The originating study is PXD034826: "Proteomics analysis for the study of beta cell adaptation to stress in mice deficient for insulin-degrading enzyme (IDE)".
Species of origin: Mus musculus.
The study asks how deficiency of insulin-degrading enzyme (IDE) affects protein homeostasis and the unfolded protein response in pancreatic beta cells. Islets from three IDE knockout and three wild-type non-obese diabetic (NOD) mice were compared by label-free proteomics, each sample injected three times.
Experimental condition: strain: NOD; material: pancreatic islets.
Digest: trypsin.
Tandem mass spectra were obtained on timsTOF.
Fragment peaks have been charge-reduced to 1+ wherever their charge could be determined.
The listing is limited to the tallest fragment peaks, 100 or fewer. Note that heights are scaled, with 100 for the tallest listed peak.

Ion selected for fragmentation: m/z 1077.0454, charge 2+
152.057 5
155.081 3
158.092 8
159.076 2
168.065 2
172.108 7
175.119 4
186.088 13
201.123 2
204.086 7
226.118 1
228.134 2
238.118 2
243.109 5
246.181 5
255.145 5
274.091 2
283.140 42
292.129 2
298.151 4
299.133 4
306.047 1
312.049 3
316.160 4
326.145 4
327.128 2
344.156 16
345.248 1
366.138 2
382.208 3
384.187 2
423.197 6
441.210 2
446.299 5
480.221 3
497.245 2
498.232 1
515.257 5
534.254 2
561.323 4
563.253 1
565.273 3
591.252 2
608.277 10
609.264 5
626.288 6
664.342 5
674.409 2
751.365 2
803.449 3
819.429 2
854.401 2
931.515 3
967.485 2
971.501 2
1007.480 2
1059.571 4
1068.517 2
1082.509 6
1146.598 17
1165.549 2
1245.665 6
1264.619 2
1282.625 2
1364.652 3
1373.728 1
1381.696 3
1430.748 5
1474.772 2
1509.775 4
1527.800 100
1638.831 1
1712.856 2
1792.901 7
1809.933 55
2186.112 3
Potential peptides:
  [Carbamidomethyl]-GAGTPGQPGQVSQQELDTVVK [65%]
  other [35%]
Interpreted peaks: int(PG) 155.081, a2 158.092, int(GT) 159.076, b2 186.088, int(TV) 201.123, int(QP) 226.118, int(QV) 228.134, b3 243.109, y2 246.181, int(PGQ) 283.140, a4 316.160, b4-H2O 326.145, b4 344.156, y3 345.248, int(PGQV) 382.208, int(TPGQ) 384.187, b5-H2O 423.197, b5 441.210, y4 446.299, b6-H2O 480.221, b6 498.232, y5 561.323, int(PGQPGQ) 565.273, b7-H2O 608.277, b7-NH3 609.264, b7 626.288, y6 674.409, y7 803.449, y15-H2O++ 819.429, y8 931.515, b11 1007.480, y9 1059.571, precursor-NH3++ 1068.517, y10 1146.598, y11 1245.665, y12 1373.728, y13 1430.748, y14-H2O 1509.775, y14 1527.800, y15-NH3 1638.831, y17-NH3 1792.901, y17 1809.933